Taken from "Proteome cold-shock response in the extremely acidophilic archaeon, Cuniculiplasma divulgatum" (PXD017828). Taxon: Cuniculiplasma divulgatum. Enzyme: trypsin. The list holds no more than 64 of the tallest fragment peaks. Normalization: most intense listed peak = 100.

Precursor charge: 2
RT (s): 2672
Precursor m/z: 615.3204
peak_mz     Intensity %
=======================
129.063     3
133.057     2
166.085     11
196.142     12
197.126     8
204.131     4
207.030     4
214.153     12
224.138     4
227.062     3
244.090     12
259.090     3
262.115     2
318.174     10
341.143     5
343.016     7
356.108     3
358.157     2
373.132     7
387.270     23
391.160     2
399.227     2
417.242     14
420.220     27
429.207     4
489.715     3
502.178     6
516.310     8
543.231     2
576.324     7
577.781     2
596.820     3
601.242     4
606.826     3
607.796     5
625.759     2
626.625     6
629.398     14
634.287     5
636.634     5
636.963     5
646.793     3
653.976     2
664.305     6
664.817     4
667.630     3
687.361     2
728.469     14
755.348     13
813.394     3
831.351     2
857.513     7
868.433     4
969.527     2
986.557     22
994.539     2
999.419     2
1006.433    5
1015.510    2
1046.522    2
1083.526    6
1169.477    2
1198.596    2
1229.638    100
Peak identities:
204.131: y2 +GK
318.174: y3 +N
417.242: y4 +V
516.310: y5 +V
629.398: y6 +L
728.469: y7 +V
857.513: y8 +E
986.557: y9 +E
244.090: b2 +DQ
373.132: b3 +E
502.178: b4 +E
601.242: b5 +V
813.394: b7 +LV
1083.526: b10 +VNG
969.527: y9-NH3
227.062: b2-NH3
356.108: b3-NH3
358.157: int EEV
Sequences that fit:
* DQEEVLVVNGK - 99%
Formula: C52H88N14O20 | Monoisotopic mass: 1228.6299 Da | Precursor mass error: -3.0 ppm | Intensity explained: 30% | Cleavages seen: 9 of 10